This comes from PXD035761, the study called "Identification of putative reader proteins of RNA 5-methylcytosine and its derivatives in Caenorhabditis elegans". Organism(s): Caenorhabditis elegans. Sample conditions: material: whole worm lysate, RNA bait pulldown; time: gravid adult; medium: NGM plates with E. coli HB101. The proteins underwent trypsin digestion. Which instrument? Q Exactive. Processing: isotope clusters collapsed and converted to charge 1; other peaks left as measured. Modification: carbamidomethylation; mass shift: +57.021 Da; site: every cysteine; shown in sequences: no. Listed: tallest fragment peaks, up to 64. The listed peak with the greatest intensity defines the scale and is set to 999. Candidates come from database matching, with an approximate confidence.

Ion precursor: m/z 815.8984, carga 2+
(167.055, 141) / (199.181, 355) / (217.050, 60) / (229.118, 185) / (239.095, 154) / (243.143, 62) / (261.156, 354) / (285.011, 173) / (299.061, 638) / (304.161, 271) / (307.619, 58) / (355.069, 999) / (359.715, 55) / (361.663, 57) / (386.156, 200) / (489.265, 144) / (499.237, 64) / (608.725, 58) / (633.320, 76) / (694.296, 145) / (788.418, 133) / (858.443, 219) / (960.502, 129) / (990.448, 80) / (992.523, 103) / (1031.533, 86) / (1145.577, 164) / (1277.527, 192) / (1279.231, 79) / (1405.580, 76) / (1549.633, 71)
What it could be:
#1 LDEQGGATAAQ[Deamidated]VEVNK (good, 85%)
#2 other (speculative, 15%)
Chemical formula: C67H111N19O28
Monoisotopic mass: 1629.7846 Da
Precursor mass error: -1.4 ppm
Explained intensity: 23%
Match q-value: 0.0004
Species: Caenorhabditis elegans
Neutral mass: 1629.782 Da
Order not fixed by the main ion series: L1-D2, E3-Q4, T8-A9, A10-V12, E13-V14, N15-K16
Peak labels:
261.156 y2+
229.118 b2+
1145.577 y12+
489.265 y4+
788.418 y7+
960.502 y9+
1031.533 y10+
243.143 y2-H2O+